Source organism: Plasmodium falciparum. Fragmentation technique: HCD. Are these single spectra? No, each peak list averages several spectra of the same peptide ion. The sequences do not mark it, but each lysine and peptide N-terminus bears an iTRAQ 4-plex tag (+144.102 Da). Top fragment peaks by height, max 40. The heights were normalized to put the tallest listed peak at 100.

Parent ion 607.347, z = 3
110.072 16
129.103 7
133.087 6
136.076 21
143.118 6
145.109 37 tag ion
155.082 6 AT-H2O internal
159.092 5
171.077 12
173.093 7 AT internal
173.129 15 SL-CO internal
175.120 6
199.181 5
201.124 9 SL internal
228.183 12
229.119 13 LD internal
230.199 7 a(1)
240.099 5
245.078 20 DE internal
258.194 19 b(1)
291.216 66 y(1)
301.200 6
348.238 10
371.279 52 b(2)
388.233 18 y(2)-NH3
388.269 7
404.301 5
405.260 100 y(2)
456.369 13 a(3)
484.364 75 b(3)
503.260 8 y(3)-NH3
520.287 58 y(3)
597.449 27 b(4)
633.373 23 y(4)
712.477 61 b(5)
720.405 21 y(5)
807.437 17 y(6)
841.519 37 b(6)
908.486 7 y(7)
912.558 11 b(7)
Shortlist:
- ILILDEATSSLDNK, 0.99
Modified residues: only the fixed ones
Chemical formula: C74[13C]6H138N18[15N]2O27
Protein: Multidrug resistance protein 1 (PF3D7_0523000, Q7K6A5)
Species: Plasmodium falciparum
Order taken from the database: none